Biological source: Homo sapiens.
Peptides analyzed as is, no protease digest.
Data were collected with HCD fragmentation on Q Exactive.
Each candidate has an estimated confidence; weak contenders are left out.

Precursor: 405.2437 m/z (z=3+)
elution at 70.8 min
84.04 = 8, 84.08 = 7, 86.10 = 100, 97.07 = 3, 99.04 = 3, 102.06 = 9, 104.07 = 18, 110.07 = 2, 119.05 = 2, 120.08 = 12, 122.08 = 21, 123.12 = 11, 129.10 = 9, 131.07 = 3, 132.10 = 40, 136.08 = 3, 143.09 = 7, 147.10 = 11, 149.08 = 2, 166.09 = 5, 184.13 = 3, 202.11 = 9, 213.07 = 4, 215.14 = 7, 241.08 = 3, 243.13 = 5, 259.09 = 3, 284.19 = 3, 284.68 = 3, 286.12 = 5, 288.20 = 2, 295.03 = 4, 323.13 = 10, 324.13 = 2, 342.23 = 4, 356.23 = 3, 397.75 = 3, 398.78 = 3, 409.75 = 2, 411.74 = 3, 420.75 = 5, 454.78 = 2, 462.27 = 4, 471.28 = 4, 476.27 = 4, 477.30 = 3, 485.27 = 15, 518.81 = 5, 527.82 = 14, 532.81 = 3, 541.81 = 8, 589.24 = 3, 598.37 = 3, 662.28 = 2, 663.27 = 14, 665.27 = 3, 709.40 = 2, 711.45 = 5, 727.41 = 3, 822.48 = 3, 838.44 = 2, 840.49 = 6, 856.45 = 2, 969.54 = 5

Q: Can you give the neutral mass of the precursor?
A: From (m/z − 1.00728) × 3 we get 1212.709 Da.

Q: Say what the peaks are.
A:
ion	m/z
y1 +L	132.10
b2 +LE	243.13
b5 +RKA	598.37
b6 +I	711.45
b6^2	356.23
b7 +E	840.49
b7^2	420.75
b8 +E	969.54
b8^2	485.27
b9^2 +L	541.81
y8-H2O^2	477.30
b7-H2O	822.48
b7-H2O^2	411.74
b8-H2O^2	476.27
b9-H2O^2	532.81
a2	215.14
internal EE-H2O	241.08
internal EE	259.09
imm. E-H2O	84.04
imm. K-NH3	84.08
imm. L/I	86.10
imm. E	102.06

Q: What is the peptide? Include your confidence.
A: LERKAIEELL
Match confidence: 99%
Next best: none close

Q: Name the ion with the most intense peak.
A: Peak m/z 86.10 -> imm. L/I: the immonium ion of leucine or isoleucine.

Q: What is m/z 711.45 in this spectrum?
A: Peak at m/z 711.45, assigned b6: the first 6 residues (LERKAI), charge 1+.

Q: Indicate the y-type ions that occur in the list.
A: y1.